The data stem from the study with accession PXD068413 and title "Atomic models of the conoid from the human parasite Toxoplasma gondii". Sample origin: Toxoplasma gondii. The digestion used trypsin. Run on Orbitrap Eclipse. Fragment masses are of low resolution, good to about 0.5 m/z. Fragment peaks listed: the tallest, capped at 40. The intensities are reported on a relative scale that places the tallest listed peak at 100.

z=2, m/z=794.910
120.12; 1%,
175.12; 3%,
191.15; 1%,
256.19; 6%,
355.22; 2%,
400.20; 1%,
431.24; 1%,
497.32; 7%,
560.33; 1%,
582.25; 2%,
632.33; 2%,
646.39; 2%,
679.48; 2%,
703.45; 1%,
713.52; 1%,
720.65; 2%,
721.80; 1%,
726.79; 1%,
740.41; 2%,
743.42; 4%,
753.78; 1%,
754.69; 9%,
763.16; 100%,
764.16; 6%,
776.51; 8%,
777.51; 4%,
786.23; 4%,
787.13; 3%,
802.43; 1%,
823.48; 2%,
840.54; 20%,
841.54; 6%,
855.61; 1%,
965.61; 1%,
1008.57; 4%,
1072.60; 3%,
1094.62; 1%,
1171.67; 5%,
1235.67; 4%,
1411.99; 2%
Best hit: RM[Oxidation]QLLELEEQQR [90%]
Modified residues: oxidation on M2
Elemental formula: C65H113N21O23S
Monoisotopic mass: 1587.8039 Da
Explained intensity: 2%
Cleavages seen: 3 of 11
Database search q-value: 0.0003
Protein match: Alveolin domain containing intermediate filament IMC14 (ALV9, A0A125YGR4)
Residues the ladder does not order: R1-E8
Annotated peaks: y1 = 175.12 | y3 = 431.24 | y4 = 560.33